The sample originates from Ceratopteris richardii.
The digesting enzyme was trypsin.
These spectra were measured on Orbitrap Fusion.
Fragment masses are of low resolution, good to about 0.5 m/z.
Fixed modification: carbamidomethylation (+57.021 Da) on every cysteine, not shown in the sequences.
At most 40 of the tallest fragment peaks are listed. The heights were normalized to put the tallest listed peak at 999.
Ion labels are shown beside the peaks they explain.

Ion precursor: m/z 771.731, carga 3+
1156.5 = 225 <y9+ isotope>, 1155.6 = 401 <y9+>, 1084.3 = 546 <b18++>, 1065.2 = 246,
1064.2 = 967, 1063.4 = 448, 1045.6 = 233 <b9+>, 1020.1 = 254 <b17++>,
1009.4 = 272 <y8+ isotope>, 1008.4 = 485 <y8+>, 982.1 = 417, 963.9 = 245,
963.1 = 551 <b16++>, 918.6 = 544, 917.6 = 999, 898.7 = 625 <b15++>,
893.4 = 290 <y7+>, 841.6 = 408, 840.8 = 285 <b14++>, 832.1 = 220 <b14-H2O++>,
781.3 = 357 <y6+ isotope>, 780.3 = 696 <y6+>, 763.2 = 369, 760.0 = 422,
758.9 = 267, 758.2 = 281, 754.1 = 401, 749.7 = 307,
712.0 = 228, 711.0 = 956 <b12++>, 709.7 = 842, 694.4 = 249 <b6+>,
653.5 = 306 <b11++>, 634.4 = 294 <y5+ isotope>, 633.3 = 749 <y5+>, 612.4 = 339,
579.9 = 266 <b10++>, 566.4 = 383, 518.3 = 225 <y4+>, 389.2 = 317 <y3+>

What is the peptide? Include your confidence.
KPNQLISTYIFDLFDENQK
Estimated confidence: near certain

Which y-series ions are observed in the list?
y3, y4, y5, y6, y7, y8 and y9.

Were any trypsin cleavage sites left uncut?
Zero missed sites.